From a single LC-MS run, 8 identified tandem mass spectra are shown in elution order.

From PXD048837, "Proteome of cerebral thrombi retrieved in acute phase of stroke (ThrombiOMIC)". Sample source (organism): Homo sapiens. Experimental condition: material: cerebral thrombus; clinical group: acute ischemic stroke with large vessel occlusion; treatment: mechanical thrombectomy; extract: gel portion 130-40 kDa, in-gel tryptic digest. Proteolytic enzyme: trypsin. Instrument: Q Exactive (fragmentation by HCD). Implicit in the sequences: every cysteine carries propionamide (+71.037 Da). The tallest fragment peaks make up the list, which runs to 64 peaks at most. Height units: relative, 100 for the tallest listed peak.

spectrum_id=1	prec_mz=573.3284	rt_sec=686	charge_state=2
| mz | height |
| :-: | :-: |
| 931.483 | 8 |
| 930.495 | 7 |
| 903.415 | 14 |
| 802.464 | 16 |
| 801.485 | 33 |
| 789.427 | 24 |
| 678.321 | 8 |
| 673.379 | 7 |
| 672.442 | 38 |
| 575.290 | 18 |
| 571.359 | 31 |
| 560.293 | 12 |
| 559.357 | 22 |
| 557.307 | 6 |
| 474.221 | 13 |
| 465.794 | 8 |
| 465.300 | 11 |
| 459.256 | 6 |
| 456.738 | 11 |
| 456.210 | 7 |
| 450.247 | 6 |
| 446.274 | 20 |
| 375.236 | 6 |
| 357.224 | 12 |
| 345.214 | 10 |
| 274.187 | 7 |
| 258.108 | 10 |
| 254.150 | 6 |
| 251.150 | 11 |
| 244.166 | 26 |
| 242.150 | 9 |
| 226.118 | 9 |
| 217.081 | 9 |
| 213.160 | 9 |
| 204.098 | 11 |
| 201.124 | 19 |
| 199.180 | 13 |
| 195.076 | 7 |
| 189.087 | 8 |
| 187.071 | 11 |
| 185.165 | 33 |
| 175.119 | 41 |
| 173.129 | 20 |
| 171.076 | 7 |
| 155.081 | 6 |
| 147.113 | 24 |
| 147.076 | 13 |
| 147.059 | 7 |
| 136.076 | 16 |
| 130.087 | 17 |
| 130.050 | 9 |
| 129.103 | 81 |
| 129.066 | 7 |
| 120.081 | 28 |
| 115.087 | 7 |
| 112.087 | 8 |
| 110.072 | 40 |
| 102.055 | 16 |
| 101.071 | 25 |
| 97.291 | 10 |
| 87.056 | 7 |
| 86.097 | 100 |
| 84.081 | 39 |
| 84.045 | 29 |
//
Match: TDKELIATVR (firm)
Calculated mass: 1144.6452 Da
Assignments: 175.119 is y1, 274.187 is y2, 375.236 is y3, 446.274 is y4, 559.357 is y5, 672.442 is y6, 801.485 is y7, 217.081 is b2, 474.221 is b4, 357.224 is y3-H2O, 456.210 is b4-H2O, 189.087 is a2, 84.045 is immonium E-H2O, 84.081 is immonium K-NH3, 86.097 is immonium L/I, 102.055 is immonium E, 112.087 is immonium R-NH3

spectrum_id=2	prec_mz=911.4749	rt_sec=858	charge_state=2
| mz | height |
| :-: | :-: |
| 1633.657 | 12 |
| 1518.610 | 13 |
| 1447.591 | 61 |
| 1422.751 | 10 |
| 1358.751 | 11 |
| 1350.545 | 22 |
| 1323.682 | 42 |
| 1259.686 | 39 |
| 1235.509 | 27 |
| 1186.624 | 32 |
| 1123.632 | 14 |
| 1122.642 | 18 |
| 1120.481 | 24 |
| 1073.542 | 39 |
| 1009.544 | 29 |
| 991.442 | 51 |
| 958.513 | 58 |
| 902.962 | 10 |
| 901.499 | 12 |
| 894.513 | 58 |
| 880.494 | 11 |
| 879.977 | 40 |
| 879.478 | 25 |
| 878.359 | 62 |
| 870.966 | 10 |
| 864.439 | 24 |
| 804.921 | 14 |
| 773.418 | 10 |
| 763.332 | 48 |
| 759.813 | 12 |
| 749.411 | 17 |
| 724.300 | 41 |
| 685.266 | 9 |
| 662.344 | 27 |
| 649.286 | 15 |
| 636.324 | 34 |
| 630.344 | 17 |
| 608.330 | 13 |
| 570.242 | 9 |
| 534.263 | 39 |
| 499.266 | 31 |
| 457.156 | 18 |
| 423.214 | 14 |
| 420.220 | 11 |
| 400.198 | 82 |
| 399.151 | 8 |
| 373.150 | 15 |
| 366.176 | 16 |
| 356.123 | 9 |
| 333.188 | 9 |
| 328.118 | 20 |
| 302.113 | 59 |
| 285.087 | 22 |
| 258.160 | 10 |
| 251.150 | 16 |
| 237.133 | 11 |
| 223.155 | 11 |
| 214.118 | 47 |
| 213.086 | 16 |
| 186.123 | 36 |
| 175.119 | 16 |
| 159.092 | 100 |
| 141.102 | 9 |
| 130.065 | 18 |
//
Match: NVWVHLDGPGVTRPM[+15.9949]K (good)
Calculated mass: 1820.9356 Da
Assignments: 901.499 is y8, 958.513 is y9, 1073.542 is y10, 1186.624 is y11, 1323.682 is y12, 662.344 is y12^2, 1422.751 is y13, 804.921 is y14^2, 214.118 is b2, 400.198 is b3, 499.266 is b4, 636.324 is b5, 749.411 is b6, 864.439 is b7, 630.344 is y5-H2O, 894.513 is y9-CH4SO, 1009.544 is y10-CH4SO, 1259.686 is y12-CH4SO, 1358.751 is y13-CH4SO, 186.123 is a2, 608.330 is a5, 879.478 is precursor-CH4SO^2, 902.962 is precursor-NH3^2, 366.176 is int(HLD), 423.214 is int(WVH), 159.092 is immonium W, 879.977 is precursor-CH4SO^2+i
Looks chimeric with: WDAPDDELDNDNSSAR (2+, m/z 910.37): 175.119 is y1, 302.113 is b2, 333.188 is y3, 373.150 is b3, 420.220 is y4, 534.263 is y5, 649.286 is y6, 763.332 is y7, 878.359 is y8, 991.442 is y9, 1120.481 is y10, 1235.509 is y11, 1350.545 is y12, 1447.591 is y13, 1633.657 is y15

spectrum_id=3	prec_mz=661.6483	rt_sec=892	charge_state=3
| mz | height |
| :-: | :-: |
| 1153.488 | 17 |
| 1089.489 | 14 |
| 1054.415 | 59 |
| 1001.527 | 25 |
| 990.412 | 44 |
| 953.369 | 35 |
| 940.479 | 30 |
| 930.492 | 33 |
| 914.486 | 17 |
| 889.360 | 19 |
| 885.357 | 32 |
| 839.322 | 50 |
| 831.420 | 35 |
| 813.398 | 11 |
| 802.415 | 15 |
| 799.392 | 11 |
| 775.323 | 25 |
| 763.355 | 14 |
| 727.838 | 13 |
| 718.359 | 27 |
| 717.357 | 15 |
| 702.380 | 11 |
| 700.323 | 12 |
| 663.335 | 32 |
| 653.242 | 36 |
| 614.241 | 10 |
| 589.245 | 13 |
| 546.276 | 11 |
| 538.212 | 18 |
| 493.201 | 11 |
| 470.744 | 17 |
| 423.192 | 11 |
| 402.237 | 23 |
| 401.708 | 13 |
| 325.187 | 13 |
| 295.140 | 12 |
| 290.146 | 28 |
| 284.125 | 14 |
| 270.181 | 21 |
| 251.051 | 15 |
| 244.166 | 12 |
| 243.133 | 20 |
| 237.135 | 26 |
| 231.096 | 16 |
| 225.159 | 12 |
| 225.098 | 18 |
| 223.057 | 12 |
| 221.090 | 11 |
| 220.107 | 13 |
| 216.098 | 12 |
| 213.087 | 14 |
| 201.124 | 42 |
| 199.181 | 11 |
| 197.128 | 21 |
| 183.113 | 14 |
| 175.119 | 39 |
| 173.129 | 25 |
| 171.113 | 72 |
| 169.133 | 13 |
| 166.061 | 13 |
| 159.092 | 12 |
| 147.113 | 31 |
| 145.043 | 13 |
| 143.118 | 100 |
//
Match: VPDASQDDGPAVERPSTEL (good)
Calculated mass: 1981.9229 Da
Assignments: 546.276 is y5, 702.380 is y6, 831.420 is y7, 930.492 is y8, 1001.527 is y9, 197.128 is b2, 885.357 is b9, 243.133 is y2-H2O, 169.133 is a2

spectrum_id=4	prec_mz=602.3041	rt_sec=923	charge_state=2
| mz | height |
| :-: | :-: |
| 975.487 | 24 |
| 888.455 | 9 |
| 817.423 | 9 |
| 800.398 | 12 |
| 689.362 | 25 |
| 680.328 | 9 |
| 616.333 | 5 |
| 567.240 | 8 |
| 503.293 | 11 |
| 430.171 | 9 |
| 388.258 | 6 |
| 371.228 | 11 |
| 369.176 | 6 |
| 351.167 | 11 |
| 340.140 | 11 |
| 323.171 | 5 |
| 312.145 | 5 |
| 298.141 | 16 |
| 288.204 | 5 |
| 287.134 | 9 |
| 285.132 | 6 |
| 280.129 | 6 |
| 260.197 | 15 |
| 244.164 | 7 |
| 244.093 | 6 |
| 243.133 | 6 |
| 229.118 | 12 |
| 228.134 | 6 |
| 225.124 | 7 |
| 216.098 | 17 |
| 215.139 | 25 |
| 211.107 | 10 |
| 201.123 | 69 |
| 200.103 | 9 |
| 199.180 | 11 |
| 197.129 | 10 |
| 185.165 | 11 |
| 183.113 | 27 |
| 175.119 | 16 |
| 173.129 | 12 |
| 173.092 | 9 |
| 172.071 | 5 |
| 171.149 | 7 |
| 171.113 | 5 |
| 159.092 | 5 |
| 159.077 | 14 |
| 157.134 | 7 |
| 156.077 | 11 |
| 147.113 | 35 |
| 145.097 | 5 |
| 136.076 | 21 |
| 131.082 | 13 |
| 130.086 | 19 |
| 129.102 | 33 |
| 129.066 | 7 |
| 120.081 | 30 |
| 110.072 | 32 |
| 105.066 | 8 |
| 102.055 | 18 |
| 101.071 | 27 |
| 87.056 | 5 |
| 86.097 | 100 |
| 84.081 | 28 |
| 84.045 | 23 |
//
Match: EVSAQWDQLK (firm)
Calculated mass: 1202.5932 Da
Assignments: 147.113 is y1, 260.197 is y2, 388.258 is y3, 689.362 is y5, 817.423 is y6, 888.455 is y7, 975.487 is y8, 229.118 is b2, 129.102 is y1-H2O, 130.086 is y1-NH3, 371.228 is y3-NH3, 800.398 is y6-NH3, 211.107 is b2-H2O, 298.141 is b3-H2O, 369.176 is b4-H2O, 102.055 is a1, 201.123 is a2, 131.082 is int(SA-CO), 159.077 is int(SA), 200.103 is int(AQ), 216.098 is int(DQ-CO), 244.093 is int(DQ), 287.134 is int(SAQ), 430.171 is int(QWD), 84.045 is immonium E-H2O, 84.081 is immonium K-NH3, 86.097 is immonium L/I, 101.071 is immonium Q, 159.092 is immonium W

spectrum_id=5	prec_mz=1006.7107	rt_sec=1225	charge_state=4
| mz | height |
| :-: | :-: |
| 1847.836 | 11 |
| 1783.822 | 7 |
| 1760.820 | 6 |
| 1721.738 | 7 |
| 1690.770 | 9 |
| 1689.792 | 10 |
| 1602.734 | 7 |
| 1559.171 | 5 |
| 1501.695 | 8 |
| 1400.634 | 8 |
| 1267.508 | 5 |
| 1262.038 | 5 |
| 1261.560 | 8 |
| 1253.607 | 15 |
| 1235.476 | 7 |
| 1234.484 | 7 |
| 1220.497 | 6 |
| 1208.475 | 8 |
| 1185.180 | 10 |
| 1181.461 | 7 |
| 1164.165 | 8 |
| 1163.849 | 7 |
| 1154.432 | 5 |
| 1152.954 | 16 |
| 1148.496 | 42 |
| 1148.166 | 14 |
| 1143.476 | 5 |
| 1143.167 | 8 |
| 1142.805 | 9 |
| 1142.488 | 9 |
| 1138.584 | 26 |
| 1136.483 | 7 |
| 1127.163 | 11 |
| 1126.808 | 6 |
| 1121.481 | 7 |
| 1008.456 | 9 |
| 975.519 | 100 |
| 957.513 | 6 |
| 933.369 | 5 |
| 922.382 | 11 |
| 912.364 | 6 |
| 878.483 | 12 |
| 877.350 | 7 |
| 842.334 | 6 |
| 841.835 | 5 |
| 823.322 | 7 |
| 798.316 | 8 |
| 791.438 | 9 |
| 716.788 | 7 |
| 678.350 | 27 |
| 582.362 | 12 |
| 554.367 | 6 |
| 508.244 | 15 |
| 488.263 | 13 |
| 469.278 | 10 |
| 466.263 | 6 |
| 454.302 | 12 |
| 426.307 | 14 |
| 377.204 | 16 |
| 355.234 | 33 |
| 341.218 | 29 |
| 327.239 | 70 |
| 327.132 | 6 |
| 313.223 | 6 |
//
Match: LAGIVQPNDGQCHVGSDNHYSASTTM[+15.9949]DYPSLGLMTEK (good)
Calculated mass: 4022.8085 Da
Assignments: 377.204 is y3, 508.244 is y4, 678.350 is y6, 791.438 is y7, 975.519 is y9, 488.263 is y9^2, 1138.584 is y10, 1253.607 is y11, 1400.634 is y12, 1501.695 is y13, 1602.734 is y14, 1689.792 is y15, 1760.820 is y16, 1847.836 is y17, 1721.738 is y31^2, 1148.166 is y31^3, 1261.560 is y34^3, 355.234 is b4, 454.302 is b5, 582.362 is b6, 957.513 is y9-H2O, 327.239 is a4, 426.307 is a5, 554.367 is a6, 327.132 is int(PND), 341.218 is int(IVQ), 1148.496 is y31^3+i

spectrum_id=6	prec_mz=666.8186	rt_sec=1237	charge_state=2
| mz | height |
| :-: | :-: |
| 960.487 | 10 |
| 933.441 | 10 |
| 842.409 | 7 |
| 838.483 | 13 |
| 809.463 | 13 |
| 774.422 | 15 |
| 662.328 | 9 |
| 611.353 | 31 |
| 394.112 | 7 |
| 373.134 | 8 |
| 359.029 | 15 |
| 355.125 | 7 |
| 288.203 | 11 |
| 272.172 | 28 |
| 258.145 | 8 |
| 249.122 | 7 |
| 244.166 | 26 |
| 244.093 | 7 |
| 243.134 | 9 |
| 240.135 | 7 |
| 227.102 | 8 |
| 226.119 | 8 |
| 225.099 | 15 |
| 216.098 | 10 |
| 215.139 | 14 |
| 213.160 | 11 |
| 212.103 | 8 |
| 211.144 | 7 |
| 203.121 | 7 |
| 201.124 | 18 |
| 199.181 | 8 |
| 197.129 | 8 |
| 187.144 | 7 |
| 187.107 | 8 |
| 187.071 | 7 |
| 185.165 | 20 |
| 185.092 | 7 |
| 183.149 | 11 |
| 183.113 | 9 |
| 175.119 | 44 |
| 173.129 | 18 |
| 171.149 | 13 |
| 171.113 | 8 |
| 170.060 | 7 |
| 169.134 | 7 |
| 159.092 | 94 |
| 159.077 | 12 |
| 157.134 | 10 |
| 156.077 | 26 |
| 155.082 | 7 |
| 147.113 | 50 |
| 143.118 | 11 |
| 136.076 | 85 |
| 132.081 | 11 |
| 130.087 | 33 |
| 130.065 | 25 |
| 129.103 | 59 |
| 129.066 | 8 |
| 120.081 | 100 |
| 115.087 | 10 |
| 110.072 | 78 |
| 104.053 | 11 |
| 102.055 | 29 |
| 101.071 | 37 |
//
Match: EDQWYPLEPR (good)
Calculated mass: 1331.6146 Da
Assignments: 175.119 is y1, 272.172 is y2, 611.353 is y5, 774.422 is y6, 960.487 is y7, 373.134 is b3, 355.125 is b3-H2O, 102.055 is a1, 101.071 is immonium Q, 136.076 is immonium Y, 159.092 is immonium W

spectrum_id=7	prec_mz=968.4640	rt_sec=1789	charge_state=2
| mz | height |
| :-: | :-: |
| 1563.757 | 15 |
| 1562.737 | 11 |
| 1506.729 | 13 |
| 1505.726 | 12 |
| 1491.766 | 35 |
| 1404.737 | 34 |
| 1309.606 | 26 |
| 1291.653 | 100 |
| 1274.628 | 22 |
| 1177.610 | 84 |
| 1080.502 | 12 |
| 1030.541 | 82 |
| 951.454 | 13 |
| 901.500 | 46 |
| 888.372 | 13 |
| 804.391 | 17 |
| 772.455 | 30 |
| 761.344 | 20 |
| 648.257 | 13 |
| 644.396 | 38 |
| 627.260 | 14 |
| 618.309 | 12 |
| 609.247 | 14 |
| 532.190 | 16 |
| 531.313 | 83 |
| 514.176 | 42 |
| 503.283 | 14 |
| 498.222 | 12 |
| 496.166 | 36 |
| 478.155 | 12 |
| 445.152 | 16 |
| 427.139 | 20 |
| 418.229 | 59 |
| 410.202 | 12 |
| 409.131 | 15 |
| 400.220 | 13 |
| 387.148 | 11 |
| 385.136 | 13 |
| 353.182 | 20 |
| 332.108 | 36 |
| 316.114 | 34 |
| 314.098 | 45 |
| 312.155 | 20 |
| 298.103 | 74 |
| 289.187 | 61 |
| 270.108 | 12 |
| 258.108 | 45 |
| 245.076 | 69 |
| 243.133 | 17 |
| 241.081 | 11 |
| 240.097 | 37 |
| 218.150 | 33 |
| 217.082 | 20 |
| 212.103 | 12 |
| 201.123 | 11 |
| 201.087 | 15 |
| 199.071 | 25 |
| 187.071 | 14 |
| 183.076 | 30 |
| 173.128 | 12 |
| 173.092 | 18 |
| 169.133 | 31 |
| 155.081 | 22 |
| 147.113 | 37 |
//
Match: EADESLNFEEQILEAAK (firm)
Calculated mass: 1934.9109 Da
Assignments: 147.113 is y1, 218.150 is y2, 289.187 is y3, 418.229 is y4, 531.313 is y5, 644.396 is y6, 772.455 is y7, 901.500 is y8, 1030.541 is y9, 1177.610 is y10, 1291.653 is y11, 1404.737 is y12, 1491.766 is y13, 201.087 is b2, 316.114 is b3, 445.152 is b4, 532.190 is b5, 201.123 is y2-NH3, 400.220 is y4-H2O, 1274.628 is y11-NH3, 183.076 is b2-H2O, 298.103 is b3-H2O, 514.176 is b5-H2O, 627.260 is b6-H2O, 888.372 is b8-H2O, 173.092 is a2, 187.071 is int(AD), 199.071 is int(ES-H2O), 217.082 is int(ES), 243.133 is int(LE), 245.076 is int(DE), 314.098 is int(DES-H2O), 332.108 is int(DES), 387.148 is int(EEQ)
Looks chimeric with: EQLGPVTQEFWDNLEK (2+, m/z 966.97): 258.108 is b2, 503.283 is y4, 618.309 is y5, 804.391 is y6, 951.454 is y7, 1080.502 is y8, 1309.606 is y10, 1505.726 is y12, 1562.737 is y13

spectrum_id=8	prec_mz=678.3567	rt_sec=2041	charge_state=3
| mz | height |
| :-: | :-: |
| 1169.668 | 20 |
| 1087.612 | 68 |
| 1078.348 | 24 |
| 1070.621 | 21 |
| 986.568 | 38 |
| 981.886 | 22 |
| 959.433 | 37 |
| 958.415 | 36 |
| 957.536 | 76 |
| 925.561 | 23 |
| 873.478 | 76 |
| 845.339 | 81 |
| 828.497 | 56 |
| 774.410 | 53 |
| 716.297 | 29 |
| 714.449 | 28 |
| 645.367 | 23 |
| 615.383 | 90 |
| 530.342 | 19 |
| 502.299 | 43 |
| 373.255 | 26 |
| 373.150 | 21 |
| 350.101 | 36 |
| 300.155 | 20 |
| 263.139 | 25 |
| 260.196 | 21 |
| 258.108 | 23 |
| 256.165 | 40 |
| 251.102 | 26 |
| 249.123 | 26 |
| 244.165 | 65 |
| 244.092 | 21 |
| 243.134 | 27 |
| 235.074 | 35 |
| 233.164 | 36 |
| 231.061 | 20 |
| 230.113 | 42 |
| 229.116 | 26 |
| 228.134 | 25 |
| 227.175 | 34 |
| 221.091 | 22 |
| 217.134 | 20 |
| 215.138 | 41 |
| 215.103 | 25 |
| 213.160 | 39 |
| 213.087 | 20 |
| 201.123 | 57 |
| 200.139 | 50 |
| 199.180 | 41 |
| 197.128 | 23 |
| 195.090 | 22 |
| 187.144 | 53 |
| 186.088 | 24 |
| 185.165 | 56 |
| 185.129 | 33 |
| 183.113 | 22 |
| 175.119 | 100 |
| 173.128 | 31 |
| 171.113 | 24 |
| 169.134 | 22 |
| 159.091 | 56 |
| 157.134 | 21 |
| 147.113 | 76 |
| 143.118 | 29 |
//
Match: M[+15.9949]SDILAEGITIVEDINKR (firm)
Calculated mass: 2032.0511 Da
Assignments: 175.119 is y1, 530.342 is y4, 645.367 is y5, 774.410 is y6, 873.478 is y7, 986.568 is y8, 1087.612 is y9, 235.074 is b2, 350.101 is b3